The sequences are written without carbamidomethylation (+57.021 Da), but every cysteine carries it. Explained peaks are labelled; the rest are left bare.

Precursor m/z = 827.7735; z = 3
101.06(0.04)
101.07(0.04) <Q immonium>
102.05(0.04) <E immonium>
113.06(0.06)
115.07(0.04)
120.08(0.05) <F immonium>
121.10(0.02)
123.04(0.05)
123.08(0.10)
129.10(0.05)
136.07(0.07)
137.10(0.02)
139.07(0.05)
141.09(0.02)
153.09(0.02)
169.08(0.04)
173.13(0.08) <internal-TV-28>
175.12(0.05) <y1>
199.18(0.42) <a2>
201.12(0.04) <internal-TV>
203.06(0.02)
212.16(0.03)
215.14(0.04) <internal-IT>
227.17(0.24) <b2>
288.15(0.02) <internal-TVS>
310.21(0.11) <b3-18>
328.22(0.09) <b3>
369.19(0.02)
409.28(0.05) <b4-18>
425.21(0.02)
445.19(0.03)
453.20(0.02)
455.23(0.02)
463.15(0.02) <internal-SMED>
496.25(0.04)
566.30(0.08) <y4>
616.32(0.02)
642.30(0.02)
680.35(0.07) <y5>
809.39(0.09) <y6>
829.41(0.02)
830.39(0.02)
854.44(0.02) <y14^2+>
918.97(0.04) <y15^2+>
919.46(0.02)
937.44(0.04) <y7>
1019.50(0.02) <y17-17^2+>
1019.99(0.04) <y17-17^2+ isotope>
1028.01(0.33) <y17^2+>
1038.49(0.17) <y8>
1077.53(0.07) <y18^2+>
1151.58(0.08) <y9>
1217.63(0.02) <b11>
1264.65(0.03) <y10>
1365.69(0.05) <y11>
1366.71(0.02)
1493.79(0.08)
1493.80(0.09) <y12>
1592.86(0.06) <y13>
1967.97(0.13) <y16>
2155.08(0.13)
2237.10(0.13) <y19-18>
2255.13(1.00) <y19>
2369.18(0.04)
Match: IITVSMEDVKTLLTQENPFFR (prob. 0.99)
PTMs: none
Chemical formula: C112H181N27O34S
Calculated monoisotopic mass: 2480.2985 Da
Error: +0.1 ppm
Bonds covered: 17 of 20
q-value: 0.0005
From protein: RNA cytosine C(5)-methyltransferase NSUN2 (Nsun2, Q1HFZ0)
Position in protein: 618-638
Observed mass: 2480.299 Da

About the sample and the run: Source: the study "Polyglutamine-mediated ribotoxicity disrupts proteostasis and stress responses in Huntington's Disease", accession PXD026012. Organisms in this study: Homo sapiens and Mus musculus. Experimental condition: method: HCD, Orbitrap MS/MS peak list (MaxQuant). Protein digestion was performed with trypsin. Charge deconvolution was applied to those fragments whose charge was readable.